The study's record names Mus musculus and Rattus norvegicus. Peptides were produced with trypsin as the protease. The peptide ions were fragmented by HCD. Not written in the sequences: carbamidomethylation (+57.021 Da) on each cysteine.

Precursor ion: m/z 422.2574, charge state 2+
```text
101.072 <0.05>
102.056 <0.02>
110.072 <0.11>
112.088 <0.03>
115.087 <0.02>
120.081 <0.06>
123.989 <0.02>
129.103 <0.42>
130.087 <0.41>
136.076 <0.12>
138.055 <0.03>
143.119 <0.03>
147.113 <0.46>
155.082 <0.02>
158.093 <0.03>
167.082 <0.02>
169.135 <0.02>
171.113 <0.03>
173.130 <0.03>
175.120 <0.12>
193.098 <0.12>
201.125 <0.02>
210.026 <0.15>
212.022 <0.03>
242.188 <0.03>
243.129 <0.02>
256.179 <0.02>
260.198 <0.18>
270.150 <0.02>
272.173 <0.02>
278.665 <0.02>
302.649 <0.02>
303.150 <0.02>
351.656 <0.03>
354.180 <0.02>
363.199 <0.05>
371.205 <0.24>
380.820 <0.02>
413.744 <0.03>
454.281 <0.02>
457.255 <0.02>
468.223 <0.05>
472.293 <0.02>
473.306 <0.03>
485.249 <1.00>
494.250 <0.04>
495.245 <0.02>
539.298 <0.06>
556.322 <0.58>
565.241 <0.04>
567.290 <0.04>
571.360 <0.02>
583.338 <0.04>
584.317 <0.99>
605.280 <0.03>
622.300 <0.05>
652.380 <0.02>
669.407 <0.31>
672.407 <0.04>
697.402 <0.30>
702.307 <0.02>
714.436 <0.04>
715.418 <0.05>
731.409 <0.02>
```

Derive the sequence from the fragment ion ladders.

The 2+ precursor at m/z 422.2574 corresponds to a neutral mass of 842.500 Da.

y series, reading in from the C-terminus, initial value water plus a proton (19.018):
y1 147.113: +128.095 = K
y2 260.198: +113.085 = L/I
y4 473.306: +213.108 = perhaps G + R, or N + V (order unknown)
Step from the last y ion to MH+: 370.20 = an open gap

b ladder as read from the N-terminus, with a proton (1.007) as the base:
b2 256.179: +255.172 = perhaps R + V (order unknown)
b3 371.205: +115.026 = D
b4 485.249: +114.044 = N
b5 584.317: +99.068 = V
b6 697.402: +113.085 = L/I
Remainder from the last b ion to MH+ minus water: 128.09 = K

What the steps support is {255.172}DNVLK; they leave the rest open. Each L may be isoleucine.

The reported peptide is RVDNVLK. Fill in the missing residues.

Gap 255.172 -> RV (255.170)
Calculated mass 842.497 Da; observed 842.500 Da.

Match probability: 0.99
Fragment ions:
112.088,imm R-NH3
129.103,y1-H2O
130.087,y1-NH3
147.113,y1
242.188,y2-H2O
243.129,b4^2
256.179,b2
260.198,y2
354.180,b3-NH3
371.205,b3
413.744,parent-NH3^2
457.255,a4
468.223,b4-NH3
473.306,y4
485.249,b4
556.322,a5
567.290,b5-NH3
584.317,b5
669.407,a6
697.402,b6